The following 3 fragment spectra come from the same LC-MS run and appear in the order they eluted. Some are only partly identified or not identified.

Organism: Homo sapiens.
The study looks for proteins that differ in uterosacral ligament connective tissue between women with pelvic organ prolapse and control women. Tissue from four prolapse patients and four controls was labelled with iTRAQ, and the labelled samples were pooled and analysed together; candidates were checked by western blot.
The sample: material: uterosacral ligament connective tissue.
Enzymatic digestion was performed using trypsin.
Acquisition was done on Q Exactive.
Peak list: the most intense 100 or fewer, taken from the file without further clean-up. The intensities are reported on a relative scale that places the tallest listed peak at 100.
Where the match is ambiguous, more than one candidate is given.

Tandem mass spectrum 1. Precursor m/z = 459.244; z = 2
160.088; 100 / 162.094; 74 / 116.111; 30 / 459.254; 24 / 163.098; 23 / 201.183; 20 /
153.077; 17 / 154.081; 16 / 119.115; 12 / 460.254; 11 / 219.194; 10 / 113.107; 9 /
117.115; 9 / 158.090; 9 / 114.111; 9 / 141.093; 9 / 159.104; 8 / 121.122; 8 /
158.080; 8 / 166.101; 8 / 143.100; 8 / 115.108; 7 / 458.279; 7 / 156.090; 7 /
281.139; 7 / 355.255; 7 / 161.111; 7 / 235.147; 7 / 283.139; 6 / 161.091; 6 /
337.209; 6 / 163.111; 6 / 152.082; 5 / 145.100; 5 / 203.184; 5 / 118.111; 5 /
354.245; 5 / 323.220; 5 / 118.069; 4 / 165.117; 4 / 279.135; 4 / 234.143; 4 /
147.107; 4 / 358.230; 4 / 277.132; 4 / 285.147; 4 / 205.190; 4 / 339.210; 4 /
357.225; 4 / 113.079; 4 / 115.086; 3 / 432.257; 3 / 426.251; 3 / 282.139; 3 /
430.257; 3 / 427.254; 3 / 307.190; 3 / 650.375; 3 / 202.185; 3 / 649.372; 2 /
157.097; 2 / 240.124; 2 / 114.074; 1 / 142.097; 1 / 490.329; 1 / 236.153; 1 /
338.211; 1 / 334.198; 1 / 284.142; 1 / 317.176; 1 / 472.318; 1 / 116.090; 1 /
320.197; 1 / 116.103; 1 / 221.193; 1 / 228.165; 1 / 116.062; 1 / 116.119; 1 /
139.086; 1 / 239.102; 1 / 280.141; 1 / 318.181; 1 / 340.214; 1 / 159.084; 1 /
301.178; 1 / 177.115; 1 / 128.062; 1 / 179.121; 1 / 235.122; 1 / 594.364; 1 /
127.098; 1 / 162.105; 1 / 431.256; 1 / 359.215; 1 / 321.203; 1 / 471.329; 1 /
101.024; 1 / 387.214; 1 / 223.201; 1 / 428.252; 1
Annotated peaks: none
Best candidate: no peptide assigned

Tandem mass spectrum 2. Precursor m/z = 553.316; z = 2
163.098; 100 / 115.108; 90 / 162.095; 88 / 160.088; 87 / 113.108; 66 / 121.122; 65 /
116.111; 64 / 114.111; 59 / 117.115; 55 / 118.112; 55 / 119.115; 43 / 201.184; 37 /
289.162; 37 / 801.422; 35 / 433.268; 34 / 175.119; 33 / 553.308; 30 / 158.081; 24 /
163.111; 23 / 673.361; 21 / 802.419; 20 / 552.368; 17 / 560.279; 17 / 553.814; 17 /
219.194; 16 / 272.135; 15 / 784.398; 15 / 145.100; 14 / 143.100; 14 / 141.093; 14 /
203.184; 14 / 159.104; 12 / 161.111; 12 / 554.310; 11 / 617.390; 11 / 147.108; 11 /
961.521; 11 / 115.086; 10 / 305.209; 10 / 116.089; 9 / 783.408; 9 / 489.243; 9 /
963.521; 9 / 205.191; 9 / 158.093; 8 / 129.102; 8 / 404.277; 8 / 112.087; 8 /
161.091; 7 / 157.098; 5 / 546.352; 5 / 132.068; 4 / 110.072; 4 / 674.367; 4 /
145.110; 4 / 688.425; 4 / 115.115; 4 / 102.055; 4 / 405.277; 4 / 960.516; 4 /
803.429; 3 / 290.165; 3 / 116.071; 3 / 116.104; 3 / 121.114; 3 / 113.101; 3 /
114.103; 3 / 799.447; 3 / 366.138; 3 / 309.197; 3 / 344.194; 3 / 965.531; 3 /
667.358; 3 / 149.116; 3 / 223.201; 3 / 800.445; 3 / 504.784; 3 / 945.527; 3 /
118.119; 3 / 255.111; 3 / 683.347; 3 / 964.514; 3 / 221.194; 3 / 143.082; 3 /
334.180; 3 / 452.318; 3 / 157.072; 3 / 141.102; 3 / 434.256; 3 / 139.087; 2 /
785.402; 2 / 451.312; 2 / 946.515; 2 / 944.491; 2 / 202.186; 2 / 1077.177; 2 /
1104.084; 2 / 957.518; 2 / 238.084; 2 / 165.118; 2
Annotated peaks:
m/z 175.12: y1
m/z 289.16: y2
m/z 489.24: y4
m/z 560.28: y5
m/z 673.36: y6
m/z 433.27: b1
m/z 546.35: b2
m/z 617.39: b3
m/z 688.43: b4
m/z 158.09: y1-NH3
m/z 272.14: y2-NH3
m/z 799.45: b5-H2O
m/z 102.06: immonium E
m/z 112.09: immonium R-NH3
m/z 305.21: tag ion
m/z 113.11: reporter
m/z 114.10: reporter
m/z 114.11: reporter
m/z 115.11: reporter
m/z 115.12: reporter
m/z 116.10: reporter
m/z 116.11: reporter
m/z 117.12: reporter
m/z 118.11: reporter
m/z 118.12: reporter
m/z 119.12: reporter
m/z 121.11: reporter
m/z 121.12: reporter
m/z 290.17: y2+i
m/z 674.37: y6+i
m/z 800.45: b5-H2O+i
Best candidate: [iTRAQ8plex]-QLAAENR 0.75 / something else 0.25

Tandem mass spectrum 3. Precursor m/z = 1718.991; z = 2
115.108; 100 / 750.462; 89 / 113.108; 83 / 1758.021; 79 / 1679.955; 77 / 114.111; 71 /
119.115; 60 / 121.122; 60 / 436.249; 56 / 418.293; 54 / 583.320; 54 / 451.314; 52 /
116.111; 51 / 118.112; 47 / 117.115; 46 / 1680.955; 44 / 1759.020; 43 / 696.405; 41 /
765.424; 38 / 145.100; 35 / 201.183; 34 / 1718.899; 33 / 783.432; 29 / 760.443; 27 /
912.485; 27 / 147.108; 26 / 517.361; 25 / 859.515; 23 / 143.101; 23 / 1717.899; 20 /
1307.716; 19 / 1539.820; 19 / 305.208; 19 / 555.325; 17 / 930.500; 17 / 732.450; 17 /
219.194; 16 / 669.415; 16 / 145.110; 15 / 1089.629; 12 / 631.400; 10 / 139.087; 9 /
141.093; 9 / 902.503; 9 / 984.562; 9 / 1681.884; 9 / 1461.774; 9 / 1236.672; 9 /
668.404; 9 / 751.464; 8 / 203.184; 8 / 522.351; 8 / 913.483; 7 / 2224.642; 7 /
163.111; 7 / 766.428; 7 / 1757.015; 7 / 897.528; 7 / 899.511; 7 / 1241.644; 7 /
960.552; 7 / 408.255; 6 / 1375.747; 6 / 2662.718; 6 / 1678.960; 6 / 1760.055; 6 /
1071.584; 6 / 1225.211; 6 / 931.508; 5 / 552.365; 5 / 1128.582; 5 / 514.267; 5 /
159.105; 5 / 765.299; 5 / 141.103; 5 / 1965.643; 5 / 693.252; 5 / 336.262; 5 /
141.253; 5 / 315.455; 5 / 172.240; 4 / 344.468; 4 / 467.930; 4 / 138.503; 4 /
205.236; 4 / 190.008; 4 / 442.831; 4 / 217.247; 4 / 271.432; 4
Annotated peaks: none
Best candidate: unassigned